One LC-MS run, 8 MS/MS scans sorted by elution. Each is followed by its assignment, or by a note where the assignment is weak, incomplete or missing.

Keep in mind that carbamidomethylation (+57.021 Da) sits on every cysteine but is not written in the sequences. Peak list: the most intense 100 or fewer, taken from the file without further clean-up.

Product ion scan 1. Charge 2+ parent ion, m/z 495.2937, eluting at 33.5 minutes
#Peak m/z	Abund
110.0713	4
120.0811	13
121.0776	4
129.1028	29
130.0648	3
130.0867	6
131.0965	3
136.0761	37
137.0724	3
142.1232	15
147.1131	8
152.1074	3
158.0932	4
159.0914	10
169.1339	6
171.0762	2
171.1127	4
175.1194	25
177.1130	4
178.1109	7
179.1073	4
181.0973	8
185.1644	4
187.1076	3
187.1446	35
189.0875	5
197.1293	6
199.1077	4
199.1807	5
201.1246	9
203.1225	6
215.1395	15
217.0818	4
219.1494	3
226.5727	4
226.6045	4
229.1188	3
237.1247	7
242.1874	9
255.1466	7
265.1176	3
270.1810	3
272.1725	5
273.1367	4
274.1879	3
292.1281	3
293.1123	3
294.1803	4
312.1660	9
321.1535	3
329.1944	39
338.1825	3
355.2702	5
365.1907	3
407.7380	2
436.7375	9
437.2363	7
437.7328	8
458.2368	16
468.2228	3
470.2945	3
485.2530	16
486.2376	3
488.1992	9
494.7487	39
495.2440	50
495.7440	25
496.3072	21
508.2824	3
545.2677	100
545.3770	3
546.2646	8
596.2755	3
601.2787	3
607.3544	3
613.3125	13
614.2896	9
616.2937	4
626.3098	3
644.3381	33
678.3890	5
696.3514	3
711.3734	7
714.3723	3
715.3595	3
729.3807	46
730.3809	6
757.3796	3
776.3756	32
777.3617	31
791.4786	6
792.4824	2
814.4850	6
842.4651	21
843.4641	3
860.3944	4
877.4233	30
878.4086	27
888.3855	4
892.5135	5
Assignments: 175.12 y1, 338.18 y2, 508.28 y4, 607.35 y5, 678.39 y6, 791.48 y7, 892.51 y8, 199.11 b2, 158.09 y1-17, 321.15 y2-17, 181.10 b2-18, 294.18 b3-18, 171.11 a2, 136.08 Y immonium, 792.48 y7+i
Leading candidate: PTLAVVAYR (confidence 90%)
Modifications: none
Elemental formula: C46H76N12O12

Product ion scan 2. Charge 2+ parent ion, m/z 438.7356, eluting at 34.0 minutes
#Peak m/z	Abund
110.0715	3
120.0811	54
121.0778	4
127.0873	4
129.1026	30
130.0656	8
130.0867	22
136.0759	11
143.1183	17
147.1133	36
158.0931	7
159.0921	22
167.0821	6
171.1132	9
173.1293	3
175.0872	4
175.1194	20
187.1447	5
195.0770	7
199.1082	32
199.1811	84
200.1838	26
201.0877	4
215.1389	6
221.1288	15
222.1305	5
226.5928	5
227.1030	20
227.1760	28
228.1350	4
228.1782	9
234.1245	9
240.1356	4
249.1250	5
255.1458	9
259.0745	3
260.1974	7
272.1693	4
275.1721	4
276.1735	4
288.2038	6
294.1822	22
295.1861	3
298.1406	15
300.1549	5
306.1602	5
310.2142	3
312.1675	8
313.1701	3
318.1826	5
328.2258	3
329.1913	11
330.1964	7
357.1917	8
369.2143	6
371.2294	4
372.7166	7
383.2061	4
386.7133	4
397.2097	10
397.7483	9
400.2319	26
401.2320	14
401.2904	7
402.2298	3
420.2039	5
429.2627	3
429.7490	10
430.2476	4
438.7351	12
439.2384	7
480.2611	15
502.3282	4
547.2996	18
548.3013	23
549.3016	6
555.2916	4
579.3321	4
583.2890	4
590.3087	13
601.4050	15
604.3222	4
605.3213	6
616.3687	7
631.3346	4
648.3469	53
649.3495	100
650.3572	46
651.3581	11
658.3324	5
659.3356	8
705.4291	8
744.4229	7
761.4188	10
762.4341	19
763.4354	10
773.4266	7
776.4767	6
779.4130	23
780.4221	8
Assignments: 147.11 y1, 294.18 y2, 480.26 y3, 579.33 y4, 779.41 y6, 227.10 b2, 298.14 b3, 397.21 b4, 583.29 b5, 129.10 y1-18, 130.09 y1-17, 276.17 y2-18, 199.11 a2, 369.21 a4, 555.29 a5, 438.74 precursor^2, 300.15 internal EAV, 357.19 internal AVW, 120.08 F immonium, 159.09 W immonium, 295.19 y2+i, 439.24 precursor^2+i, 780.42 y6+i
Leading candidate: PEAVWFK (confidence 99%)
Modifications: none
Elemental formula: C44H61N9O10

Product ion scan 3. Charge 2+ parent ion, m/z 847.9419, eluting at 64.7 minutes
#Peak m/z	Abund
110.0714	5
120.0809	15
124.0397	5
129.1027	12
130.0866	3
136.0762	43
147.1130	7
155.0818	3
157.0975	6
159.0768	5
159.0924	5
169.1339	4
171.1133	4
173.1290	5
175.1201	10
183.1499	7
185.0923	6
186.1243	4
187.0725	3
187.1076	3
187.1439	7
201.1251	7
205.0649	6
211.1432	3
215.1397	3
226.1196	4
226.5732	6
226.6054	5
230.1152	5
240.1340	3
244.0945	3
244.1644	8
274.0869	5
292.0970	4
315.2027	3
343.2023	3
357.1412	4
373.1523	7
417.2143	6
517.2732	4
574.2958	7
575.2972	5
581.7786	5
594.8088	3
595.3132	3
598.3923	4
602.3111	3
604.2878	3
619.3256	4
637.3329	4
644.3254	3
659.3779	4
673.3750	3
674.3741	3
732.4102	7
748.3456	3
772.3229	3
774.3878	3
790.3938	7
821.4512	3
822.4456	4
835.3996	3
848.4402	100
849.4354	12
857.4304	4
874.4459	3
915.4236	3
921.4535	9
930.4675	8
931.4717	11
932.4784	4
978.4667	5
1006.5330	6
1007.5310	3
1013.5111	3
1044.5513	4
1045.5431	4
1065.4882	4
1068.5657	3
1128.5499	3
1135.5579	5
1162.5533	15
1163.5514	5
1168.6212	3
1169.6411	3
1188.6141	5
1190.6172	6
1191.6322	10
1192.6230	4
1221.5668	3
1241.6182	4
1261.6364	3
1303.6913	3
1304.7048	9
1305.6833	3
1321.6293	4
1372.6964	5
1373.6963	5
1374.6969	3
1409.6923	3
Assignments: 147.11 y1, 517.27 y4, 574.30 y5, 673.38 y6, 930.47 y9, 1190.62 y11, 1303.69 y12, 205.06 b2, 292.10 b3, 129.10 y1-18, 130.09 y1-17, 274.09 b3-18, 373.15 b4-18, 874.45 b9-18, 120.08 F immonium, 159.09 W immonium, 575.30 y5+i, 674.37 y6+i, 931.47 y9+i, 932.48 y9+2i, 1304.70 y12+i
Leading candidate: GM[Oxidation]SVIFIGAEVGPWSK as its M+1 isotope (confidence 99%)
Modifications: oxidation on M2
Elemental formula: C78H120N18O22S

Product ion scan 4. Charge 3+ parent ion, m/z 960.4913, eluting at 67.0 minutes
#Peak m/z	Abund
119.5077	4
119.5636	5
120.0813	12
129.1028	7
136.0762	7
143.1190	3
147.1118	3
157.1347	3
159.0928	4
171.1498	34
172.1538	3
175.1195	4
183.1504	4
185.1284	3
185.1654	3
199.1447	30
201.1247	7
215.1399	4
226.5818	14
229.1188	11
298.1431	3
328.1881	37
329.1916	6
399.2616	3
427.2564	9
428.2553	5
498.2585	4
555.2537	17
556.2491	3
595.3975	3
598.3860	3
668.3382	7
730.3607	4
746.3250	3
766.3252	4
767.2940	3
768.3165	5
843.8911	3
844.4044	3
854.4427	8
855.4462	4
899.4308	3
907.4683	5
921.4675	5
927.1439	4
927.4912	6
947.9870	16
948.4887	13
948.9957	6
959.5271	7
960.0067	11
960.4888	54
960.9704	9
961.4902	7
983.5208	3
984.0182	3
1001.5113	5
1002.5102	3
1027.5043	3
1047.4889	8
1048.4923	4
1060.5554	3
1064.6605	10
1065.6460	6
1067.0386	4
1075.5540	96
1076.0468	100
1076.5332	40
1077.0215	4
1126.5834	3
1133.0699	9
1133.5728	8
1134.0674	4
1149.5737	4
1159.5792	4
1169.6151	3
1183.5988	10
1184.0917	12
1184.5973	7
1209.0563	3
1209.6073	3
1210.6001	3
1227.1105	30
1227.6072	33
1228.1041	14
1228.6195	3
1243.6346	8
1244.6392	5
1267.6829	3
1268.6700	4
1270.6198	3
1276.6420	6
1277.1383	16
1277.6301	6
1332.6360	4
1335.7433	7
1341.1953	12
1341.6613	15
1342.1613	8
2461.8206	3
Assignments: 175.12 y1, 555.25 y5, 668.34 y6, 854.44 y8, 1001.51 y9, 1243.63 y11, 947.99 y17^2, 983.52 y18^2, 1075.55 y20^2, 1133.07 y21^2, 1183.60 y22^2, 1227.11 y23^2, 1276.64 y24^2, 199.14 b2, 328.19 b3, 427.26 b4, 730.36 b7, 1067.04 y20-17^2, 1332.64 y25-17^2, 171.15 a2, 399.26 a4, 960.49 precursor^3, 201.12 internal VE-28, 229.12 internal VE, 120.08 F immonium, 172.15 a2+i, 329.19 b3+i, 855.45 y8+i, 948.49 y17^2+i, 949.00 y17^2+2i, 984.02 y18^2+i, 1002.51 y9+i, 1076.05 y20^2+i, 1133.57 y21^2+i, 1134.07 y21^2+2i, 1184.09 y22^2+i, 1184.60 y22^2+2i, 1227.61 y23^2+i, 1228.10 y23^2+2i, 1244.64 y11+i, 1277.14 y24^2+i, 1277.63 y24^2+2i
Leading candidate: VVEVSTDPSAPSRPVDELFSVIPED[Dehydrated]GR (confidence 70%); VVEVSTDPSAPSRPVDELFSVIPE[Dehydrated]DGR (confidence 15%)
Same sequence; the site is what is uncertain.

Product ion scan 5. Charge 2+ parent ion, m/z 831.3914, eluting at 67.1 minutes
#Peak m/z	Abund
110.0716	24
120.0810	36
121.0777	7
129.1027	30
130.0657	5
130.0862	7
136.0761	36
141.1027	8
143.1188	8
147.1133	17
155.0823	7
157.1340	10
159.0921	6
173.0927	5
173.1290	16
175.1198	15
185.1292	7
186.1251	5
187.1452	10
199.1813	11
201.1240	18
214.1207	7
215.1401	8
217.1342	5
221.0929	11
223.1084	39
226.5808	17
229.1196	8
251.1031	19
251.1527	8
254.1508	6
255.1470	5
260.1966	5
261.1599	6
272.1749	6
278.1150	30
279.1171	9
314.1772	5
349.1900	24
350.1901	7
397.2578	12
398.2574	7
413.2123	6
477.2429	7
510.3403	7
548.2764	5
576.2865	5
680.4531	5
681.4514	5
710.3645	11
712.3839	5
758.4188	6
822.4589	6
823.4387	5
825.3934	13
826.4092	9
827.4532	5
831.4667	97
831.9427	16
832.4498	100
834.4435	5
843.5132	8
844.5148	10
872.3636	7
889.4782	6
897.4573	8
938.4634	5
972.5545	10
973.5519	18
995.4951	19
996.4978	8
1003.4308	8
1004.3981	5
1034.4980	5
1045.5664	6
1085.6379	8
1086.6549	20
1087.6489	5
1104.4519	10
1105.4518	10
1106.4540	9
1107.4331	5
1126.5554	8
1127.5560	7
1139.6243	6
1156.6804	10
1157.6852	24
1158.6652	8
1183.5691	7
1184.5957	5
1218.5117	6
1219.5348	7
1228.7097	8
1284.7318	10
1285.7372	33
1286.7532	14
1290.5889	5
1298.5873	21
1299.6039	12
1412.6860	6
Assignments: 175.12 y1, 710.36 y5, 825.39 y6, 995.50 y8, 1183.57 y10, 1298.59 y11, 251.10 b2, 223.11 a2, 136.08 Y immonium, 159.09 W immonium, 996.50 y8+i
Leading candidate: SYLN[Deamidated]GMGIDWSYVR (confidence 90%)
Modifications: deamidation on N4
Elemental formula: C75H108N18O23S

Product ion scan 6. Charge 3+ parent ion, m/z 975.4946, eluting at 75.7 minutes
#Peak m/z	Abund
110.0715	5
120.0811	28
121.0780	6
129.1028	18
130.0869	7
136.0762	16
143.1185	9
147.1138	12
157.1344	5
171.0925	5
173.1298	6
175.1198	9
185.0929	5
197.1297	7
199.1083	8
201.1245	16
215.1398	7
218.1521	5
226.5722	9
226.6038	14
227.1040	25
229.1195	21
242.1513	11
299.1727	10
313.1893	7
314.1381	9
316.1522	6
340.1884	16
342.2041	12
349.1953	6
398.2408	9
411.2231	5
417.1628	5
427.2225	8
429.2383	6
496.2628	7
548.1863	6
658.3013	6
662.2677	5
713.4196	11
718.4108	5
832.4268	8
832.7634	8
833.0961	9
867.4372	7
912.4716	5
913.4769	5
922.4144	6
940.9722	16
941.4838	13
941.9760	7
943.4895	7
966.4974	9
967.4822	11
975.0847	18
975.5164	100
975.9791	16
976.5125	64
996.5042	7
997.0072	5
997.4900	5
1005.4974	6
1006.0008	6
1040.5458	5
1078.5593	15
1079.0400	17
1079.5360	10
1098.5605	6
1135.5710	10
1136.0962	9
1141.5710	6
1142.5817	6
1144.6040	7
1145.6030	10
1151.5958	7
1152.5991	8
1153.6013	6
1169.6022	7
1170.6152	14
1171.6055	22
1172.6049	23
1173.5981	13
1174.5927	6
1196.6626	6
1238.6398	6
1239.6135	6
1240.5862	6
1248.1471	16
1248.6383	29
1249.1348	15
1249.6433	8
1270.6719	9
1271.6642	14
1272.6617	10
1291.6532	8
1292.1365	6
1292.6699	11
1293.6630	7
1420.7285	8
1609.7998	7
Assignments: 147.11 y1, 218.15 y2, 349.20 y3, 496.26 y4, 867.44 y7, 966.50 y8, 1151.60 y10, 1238.64 y11, 1609.80 y14, 912.47 y16^2, 940.97 y17^2, 1005.50 y18^2, 1079.04 y19^2, 1135.57 y20^2, 1248.64 y22^2, 1292.14 y23^2, 229.12 b2, 342.20 b3, 429.24 b4, 129.10 y1-18, 130.09 y1-17, 996.50 y18-18^2, 1239.61 y22-18^2, 411.22 b4-18, 1141.57 b21-18^2, 201.12 a2, 314.14 internal SPE, 316.15 internal DIS, 340.19 internal PEI, 427.22 internal ISPE, 120.08 F immonium, 997.01 y18-18^2+i, 1006.00 y18^2+i, 1079.54 y19^2+i, 1152.60 y10+i, 1153.60 y10+2i, 1249.13 y22^2+i, 1249.64 y22^2+2i
Leading candidate: IDISPEIFQ[Deamidated]GTINQESGKVELEFMAK (confidence 95%)
Modifications: deamidation on Q9
Elemental formula: C130H206N30O44S

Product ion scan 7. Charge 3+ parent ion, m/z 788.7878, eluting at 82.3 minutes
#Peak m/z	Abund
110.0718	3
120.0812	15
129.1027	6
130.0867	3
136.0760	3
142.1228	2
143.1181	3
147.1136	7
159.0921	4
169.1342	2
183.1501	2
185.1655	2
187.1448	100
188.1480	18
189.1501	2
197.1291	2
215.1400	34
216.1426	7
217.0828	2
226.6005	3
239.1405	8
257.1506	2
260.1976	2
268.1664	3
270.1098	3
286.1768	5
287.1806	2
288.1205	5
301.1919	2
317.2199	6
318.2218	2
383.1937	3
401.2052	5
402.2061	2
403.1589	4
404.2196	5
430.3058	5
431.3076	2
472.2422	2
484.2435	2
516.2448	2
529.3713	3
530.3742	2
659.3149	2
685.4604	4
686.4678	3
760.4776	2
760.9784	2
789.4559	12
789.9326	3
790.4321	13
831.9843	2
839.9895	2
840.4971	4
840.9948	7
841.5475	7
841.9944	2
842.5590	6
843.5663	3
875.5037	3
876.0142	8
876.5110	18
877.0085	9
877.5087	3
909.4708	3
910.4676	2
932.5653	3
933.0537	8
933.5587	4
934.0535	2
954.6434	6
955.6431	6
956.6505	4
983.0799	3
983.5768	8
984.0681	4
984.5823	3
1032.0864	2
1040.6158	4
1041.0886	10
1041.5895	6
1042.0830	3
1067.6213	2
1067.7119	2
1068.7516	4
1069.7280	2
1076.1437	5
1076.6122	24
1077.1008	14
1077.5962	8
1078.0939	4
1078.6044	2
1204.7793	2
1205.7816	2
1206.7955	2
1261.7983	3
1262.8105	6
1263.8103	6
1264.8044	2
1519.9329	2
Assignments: 147.11 y1, 260.20 y2, 317.22 y3, 430.31 y4, 529.37 y5, 685.46 y7, 841.55 y9, 954.64 y10, 1067.71 y11, 1204.78 y12, 1261.80 y13, 839.99 y17^2, 875.50 y18^2, 215.14 b2, 286.18 b3, 401.21 b4, 129.10 y1-18, 130.09 y1-17, 197.13 b2-18, 268.17 b3-18, 383.19 b4-18, 484.24 b5-18, 909.47 b19-18^2, 187.14 a2, 217.08 internal DT, 270.11 internal ADT-18, 288.12 internal ADT, 110.07 H immonium, 188.15 a2+i, 189.15 a2+2i, 216.14 b2+i, 287.18 b3+i, 318.22 y3+i, 402.21 b4+i, 431.31 y4+i, 530.37 y5+i, 686.47 y7+i, 955.64 y10+i, 956.65 y10+2i, 1205.78 y12+i, 1206.80 y12+2i
Leading candidate: TLADTLACGTVGHIIGVGVVLGLK (confidence 99%)
Modifications: only the fixed ones
Elemental formula: C105H182N28O31S

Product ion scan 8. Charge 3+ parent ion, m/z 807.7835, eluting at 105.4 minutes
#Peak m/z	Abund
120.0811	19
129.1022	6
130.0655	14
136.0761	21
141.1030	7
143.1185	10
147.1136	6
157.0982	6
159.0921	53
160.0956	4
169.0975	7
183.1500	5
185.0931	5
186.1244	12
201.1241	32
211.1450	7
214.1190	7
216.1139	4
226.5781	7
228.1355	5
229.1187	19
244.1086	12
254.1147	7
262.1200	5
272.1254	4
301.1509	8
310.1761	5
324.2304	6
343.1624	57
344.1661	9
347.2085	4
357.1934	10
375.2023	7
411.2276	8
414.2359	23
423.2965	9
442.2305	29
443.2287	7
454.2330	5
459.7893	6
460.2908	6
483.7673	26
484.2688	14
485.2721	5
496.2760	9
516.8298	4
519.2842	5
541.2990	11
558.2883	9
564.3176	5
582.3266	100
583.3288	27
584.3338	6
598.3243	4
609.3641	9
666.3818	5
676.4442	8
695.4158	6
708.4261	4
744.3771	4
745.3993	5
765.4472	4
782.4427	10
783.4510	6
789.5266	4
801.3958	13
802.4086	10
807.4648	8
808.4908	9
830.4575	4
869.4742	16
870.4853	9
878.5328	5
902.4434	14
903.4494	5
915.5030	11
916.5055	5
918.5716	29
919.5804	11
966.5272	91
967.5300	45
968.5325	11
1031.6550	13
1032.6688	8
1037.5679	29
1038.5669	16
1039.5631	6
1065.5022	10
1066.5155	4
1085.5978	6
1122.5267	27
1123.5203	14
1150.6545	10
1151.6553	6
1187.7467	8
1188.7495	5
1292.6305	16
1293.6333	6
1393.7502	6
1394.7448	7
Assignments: 147.11 y1, 301.15 y3, 414.24 y4, 582.33 y6, 695.42 y7, 782.44 y8, 869.47 y9, 966.53 y10, 483.77 y10^2, 1037.57 y11, 519.28 y11^2, 1150.65 y12, 1393.75 y14, 229.12 b2, 343.16 b3, 442.23 b4, 541.30 b5, 598.32 b6, 915.50 b9, 1085.60 b11, 129.10 y1-18, 186.12 y2-18, 830.46 y17-17^2, 201.12 a2, 141.10 internal AP-28, 157.10 internal VG, 169.10 internal AP, 183.15 internal IP-28, 185.09 internal PS, 211.15 internal IP, 214.12 internal NV, 216.11 internal GW-28, 228.14 internal LN, 244.11 internal GW, 254.11 internal PSS-18, 262.12 internal GFG, 272.13 internal PSS, 357.19 internal IGW, 375.20 internal GFGL, 120.08 F immonium, 159.09 W immonium, 160.10 W immonium+i, 344.17 b3+i, 484.27 y10^2+i, 583.33 y6+i, 584.33 y6+2i, 783.45 y8+i, 870.49 y9+i, 916.51 b9+i, 967.53 y10+i, 968.53 y10+2i, 1038.57 y11+i, 1039.56 y11+2i, 1151.66 y12+i, 1394.74 y14+i
Leading candidate: DLNVVGFGLIGWLAPSSIPAIN[Ammonia-loss]GK (confidence 70%); anything else (confidence 30%)

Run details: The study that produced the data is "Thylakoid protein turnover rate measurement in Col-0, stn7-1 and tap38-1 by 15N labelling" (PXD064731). In terms of species, the sample is from Arabidopsis thaliana. Thylakoid proteins reduced (TCEP), alkylated (iodoacetamide), trypsin in-solution digest, C18 desalting; nano-LC (Ultimate 3000, PepMap C18) on Orbitrap Exploris 240 with a long acetonitrile gradient; 15N metabolic labelling for turnover. Sample conditions: strain: Col-0; genotype: wild type; treatment: 15N metabolic labelling. The peptides come from proteins digested with trypsin. Mass spectrometer Orbitrap Exploris 240, fragmentation HCD.